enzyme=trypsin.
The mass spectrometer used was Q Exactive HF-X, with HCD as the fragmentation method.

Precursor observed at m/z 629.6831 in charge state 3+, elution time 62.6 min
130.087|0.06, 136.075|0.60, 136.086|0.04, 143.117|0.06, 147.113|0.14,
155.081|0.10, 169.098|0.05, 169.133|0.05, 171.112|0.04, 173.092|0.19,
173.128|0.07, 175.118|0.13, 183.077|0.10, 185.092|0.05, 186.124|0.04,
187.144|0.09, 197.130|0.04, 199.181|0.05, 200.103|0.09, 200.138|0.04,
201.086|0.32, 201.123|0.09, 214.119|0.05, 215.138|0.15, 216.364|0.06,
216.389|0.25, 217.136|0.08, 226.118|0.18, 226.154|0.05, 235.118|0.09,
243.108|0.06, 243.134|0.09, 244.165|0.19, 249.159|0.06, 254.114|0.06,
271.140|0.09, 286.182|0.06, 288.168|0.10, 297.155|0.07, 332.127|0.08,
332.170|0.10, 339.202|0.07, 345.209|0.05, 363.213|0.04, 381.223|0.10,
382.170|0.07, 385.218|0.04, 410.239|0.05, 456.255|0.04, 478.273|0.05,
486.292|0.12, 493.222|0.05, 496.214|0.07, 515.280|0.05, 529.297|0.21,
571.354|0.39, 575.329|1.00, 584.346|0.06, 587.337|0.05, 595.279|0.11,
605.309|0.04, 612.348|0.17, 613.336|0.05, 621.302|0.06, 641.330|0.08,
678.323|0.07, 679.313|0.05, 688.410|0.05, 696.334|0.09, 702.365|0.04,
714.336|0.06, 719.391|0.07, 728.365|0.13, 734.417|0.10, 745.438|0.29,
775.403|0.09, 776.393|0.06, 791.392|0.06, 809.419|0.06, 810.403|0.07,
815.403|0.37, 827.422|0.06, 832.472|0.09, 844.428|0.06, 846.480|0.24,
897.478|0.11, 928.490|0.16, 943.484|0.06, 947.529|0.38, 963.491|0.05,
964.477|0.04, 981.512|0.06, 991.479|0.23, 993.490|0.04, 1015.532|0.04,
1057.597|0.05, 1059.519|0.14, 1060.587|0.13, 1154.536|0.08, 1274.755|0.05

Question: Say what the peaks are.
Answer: 130.09 y1-NH3 | 147.11 y1 | 173.09 a2 | 183.08 b2-H2O | 201.09 b2 | 226.15 y2-H2O | 244.17 y2 | 254.11 b3-H2O | 271.14 AAQ internal | 288.17 y5^2 | 332.17 PPH internal | 363.21 y3-H2O | 381.22 y3 | 382.17 b4-H2O | 478.27 y4 | 496.21 b5-H2O | 575.33 y5 | 595.28 b6-H2O | 688.41 y6 | 696.33 b7-H2O | 714.34 b7 | 745.44 y7 | 809.42 b8-H2O | 810.40 b8-NH3 | 827.42 b8 | 846.48 y8 | 947.53 y9 | 1274.76 y12

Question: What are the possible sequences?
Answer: EAAQNVTLITTGLPPHPK, almost certain